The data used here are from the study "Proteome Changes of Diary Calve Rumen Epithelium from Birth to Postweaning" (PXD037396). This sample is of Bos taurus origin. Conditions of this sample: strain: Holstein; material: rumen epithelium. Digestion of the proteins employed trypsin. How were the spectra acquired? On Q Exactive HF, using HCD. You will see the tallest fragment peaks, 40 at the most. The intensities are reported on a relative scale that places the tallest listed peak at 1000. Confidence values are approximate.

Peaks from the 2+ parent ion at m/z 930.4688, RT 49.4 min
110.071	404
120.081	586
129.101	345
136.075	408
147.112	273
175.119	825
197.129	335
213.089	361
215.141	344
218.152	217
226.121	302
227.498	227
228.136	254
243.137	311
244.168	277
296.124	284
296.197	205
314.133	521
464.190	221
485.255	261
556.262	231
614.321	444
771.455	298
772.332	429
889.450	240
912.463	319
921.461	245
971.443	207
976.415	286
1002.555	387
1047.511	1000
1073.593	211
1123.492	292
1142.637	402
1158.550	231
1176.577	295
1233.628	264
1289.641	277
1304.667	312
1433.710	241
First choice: (+26)-DATLEAC(cam)AGALQNLTASK, 0.35
Assigned peaks:
129.10	y1-H2O
147.11	y1
213.09	b2
296.12	b3-H2O
314.13	b3
556.26	b5
921.46	prec-H2O^2
1002.56	y10
1073.59	y11
1233.63	y12
1304.67	y13
1433.71	y14